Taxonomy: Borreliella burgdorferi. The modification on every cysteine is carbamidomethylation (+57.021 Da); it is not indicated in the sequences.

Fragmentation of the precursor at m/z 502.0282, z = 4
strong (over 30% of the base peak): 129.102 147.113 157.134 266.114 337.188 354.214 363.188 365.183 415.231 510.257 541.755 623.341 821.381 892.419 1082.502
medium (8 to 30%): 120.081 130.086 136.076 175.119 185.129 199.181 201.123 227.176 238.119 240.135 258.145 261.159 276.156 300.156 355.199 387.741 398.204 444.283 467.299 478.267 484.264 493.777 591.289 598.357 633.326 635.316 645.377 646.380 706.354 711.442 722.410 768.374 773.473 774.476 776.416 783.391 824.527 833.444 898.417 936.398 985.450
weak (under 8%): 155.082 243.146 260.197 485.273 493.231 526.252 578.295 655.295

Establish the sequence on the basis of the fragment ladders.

Since the precursor at m/z 502.0282 has charge 4+, its neutral mass is 2004.084 Da.

y series, C-terminal end first, starting from the mass of water plus a proton (19.018):
y1 147.113: +128.095 = K
y2 276.156: +129.043 = E
y4 526.252: +250.096 = a gap, perhaps S + Y
y5 655.295: +129.043 = E
y6 783.391: +128.096 = K
y7 898.417: +115.026 = tentatively D
y8 985.450: +87.033 = S
y9 1082.502: +97.052 = P
MH+ minus the last y ion: 922.59 = an unassigned stretch

b series from the N-terminal end, starting value H+ (1.007):
b2 227.176: +226.169 = tentatively L/I + L/I
b? 598.357: +371.181 = an unassigned stretch
b? 711.442: +113.085 = L/I
b? 824.527: +113.085 = L/I

Given the precursor mass, the b ion at 824.527 and the y ion at 1082.502 break bonds that are 99.07 apart: V

The steps fix [gap 226.169][gap 371.181]LLVPS[gap 115.026]KE[gap 250.096]EK, where a mass stands for residues that they leave open. I and L are not distinguished.

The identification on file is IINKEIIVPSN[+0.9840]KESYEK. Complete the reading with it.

Gap 226.169 -> II (226.168)
Gap 371.181 -> NKE (371.180)
Gap 115.026 -> N[+0.9840] (115.027)
Gap 250.096 -> SY (250.095)
Total: 2004.078 Da calculated, 2004.084 Da from the precursor.

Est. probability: 99%
Assigned peaks:
129.102: y1-H2O
541.755: y9^2
147.113: y1
1082.502: y9
199.181: a2
711.442: b6
985.450: y8
598.357: b5
130.086: y1-NH3
258.145: y2-H2O
824.527: b7
276.156: y2
136.076: immonium Y
227.176: b2
591.289: y10^2
898.417: y7
783.391: y6
655.295: y5
526.252: y4
493.231: y8^2
485.273: INKE internal